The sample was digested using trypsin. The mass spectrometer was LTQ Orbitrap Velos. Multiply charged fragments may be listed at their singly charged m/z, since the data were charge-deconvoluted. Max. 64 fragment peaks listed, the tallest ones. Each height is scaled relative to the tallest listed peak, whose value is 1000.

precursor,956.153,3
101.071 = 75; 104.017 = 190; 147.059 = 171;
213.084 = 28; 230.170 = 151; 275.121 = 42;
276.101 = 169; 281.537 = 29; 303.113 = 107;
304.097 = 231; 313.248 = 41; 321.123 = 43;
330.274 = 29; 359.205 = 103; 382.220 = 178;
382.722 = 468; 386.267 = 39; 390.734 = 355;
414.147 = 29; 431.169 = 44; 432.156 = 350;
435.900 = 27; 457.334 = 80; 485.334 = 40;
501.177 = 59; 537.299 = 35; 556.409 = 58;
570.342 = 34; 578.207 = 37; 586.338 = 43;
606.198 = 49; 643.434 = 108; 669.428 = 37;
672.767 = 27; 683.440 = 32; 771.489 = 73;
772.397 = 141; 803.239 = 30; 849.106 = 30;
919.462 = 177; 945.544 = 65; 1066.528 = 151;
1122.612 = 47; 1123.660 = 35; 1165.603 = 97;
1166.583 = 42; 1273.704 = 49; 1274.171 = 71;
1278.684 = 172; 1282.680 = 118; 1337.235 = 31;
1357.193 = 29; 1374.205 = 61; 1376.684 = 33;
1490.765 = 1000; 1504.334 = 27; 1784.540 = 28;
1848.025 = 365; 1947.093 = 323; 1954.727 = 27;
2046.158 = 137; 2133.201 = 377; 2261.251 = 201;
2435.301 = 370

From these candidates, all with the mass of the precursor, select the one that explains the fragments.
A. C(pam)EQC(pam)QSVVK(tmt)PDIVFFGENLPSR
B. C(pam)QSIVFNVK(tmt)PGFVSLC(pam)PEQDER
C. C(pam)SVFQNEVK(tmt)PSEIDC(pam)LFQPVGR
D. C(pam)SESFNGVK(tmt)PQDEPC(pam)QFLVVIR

Final answer: A, C(pam)EQC(pam)QSVVK(tmt)PDIVFFGENLPSR. Tally of matched b and y ions: 17 for A, 2 for B, 0 for C and 0 for D.

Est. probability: 99%
Peak assignments: [(101.071, "Q immonium"), (147.059, "a1"), (230.170, "intact tag"), (276.101, "a2"), (303.113, "int. QC(pam)"), (304.097, "b2"), (359.205, "y3"), (414.147, "b3-H2O"), (431.169, "int. QC(pam)Q"), (432.156, "b3"), (457.334, "int. VK(tmt)"), (570.342, "int. K(tmt)PD"), (578.207, "a4"), (606.198, "b4"), (643.434, "int. SVVK(tmt)"), (772.397, "y7"), (919.462, "y8"), (1066.528, "y9"), (1122.612, "y18-NH3++"), (1165.603, "y10"), (1278.684, "y11"), (1376.684, "b9"), (1490.765, "y13"), (1848.025, "y14"), (1947.093, "y15"), (2046.158, "y16"), (2133.201, "y17"), (2261.251, "y18"), (2435.301, "y19")]